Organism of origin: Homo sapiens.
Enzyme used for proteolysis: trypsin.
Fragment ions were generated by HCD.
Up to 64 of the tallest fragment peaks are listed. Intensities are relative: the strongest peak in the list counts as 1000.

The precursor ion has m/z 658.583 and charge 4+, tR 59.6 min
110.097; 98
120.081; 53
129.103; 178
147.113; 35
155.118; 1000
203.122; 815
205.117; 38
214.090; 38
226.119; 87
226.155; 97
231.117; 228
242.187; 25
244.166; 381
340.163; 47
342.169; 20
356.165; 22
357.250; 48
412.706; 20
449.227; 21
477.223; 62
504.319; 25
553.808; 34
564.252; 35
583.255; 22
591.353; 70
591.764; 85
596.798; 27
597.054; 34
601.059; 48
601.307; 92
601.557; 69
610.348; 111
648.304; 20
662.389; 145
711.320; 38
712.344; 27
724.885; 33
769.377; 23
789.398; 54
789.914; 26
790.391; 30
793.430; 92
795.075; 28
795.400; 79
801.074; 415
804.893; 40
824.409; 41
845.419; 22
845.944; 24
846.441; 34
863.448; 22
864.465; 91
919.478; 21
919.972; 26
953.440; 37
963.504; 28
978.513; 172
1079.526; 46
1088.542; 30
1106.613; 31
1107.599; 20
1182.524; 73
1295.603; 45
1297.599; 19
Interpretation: VMPQNHSFLENDLKNAMASFLPK [99%]
Monoisotopic mass: 2630.2985 Da | Bond coverage: 18 of 22 | From protein: ATPase PAAT (PAAT, Q9H8K7) | Residues: 296-318 | Organism: Homo sapiens
Ion assignments: {"203.12": "a(2)+", "801.07": "y(21)+++", "244.17": "y(2)+", "231.12": "b(2)+", "129.10": "y(1)-H2O+", "978.51": "y(9)+", "662.39": "y(6)+", "610.35": "y(11)++", "226.16": "y(2)-H2O+", "601.31": "y(21)++++ isotope", "793.43": "y(7)+", "864.47": "y(8)+", "226.12": "PQ internal", "591.35": "y(5)+", "601.56": "y(21)++++ 2nd isotope", "477.22": "PQNH internal", "789.40": "y(14)++", "120.08": "immonium F", "357.25": "y(3)+", "601.06": "y(21)++++", "340.16": "PQN internal", "711.32": "PQNHSF internal", "564.25": "PQNHS internal", "147.11": "y(1)+", "553.81": "y(10)++", "846.44": "y(15)++ isotope", "724.89": "y(13)++", "1106.61": "y(10)+", "1088.54": "y(19)++", "919.97": "y(16)++ isotope", "242.19": "LK internal", "504.32": "y(4)+", "845.94": "y(15)++", "919.48": "y(16)++", "1297.60": "b(11)+"}